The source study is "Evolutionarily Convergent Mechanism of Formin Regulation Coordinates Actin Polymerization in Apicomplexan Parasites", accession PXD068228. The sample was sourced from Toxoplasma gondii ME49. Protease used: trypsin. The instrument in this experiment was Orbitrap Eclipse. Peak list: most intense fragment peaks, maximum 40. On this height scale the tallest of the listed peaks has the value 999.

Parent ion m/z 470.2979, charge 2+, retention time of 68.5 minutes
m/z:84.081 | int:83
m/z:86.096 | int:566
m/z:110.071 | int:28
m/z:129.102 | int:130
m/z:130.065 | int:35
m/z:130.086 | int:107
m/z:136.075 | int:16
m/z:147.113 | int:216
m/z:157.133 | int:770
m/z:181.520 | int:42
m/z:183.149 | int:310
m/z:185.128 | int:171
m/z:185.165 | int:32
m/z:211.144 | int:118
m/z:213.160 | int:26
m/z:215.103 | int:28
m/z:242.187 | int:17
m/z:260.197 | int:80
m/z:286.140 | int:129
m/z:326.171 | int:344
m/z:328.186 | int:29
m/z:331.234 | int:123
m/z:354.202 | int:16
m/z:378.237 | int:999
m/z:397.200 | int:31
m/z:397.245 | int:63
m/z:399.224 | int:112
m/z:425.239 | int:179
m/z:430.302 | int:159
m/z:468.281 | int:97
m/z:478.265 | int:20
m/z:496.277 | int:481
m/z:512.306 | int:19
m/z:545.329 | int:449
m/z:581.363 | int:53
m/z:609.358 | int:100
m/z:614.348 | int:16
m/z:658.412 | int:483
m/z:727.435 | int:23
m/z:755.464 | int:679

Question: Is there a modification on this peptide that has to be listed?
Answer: Nope.

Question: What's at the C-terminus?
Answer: Lysine, i.e. K.

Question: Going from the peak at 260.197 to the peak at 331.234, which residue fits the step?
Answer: gap=71.037; residue=alanine (A); residue mass=71.037

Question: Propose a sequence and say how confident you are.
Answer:
1) ALPLDVAIK, near certain

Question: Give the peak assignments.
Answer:
- 147.113: y1 +K
- 260.197: y2 +I
- 331.234: y3 +A
- 430.302: y4 +V
- 545.329: y5 +D
- 658.412: y6 +L
- 755.464: y7 +P
- 378.237: y7^2
- 185.128: b2 +AL
- 609.358: b6
- 129.102: y1-H2O
- 130.086: y1-NH3
- 242.187: y2-H2O
- 157.133: a2
- 581.363: a6
- 183.149: int. LP-CO
- 211.144: int. LP
- 215.103: int. DV
- 286.140: int. DVA
- 326.171: int. PLD
- 328.186: int. LDV
- 399.224: int. LDVA
- 425.239: int. PLDV
- 496.277: int. PLDVA
- 84.081: immonium K-NH3
- 86.096: immonium L/I